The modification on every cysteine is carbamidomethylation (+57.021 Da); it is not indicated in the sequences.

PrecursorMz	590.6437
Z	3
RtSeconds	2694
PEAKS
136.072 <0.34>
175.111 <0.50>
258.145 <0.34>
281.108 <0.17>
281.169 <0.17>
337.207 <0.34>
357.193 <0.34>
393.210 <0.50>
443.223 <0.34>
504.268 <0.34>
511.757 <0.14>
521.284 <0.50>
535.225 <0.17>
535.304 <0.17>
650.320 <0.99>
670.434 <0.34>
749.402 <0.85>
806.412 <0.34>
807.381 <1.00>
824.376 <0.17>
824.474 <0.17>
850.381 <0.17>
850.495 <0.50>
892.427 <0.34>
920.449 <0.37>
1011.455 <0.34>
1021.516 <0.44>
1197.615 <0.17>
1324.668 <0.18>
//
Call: AHGVVVEDITVEQAFR (90%)
Mods: none; Elemental formula: C78H124N22O25; Calculated mass: 1768.9108 Da; Share of listed intensity explained: 51%; Bond coverage: 7 of 15; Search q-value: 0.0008; Precursor neutral mass: 1768.909 Da; Order not fixed by the main ion series: A1-D8, A14-F15
Assignments: b8 = 807.381, y5 = 650.320, y6 = 749.402, y3 = 393.210, y4 = 521.284, y1 = 175.111, b10 = 1021.516, b9 = 920.449, y4-NH3 = 504.268

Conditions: Protein digestion was performed with trypsin.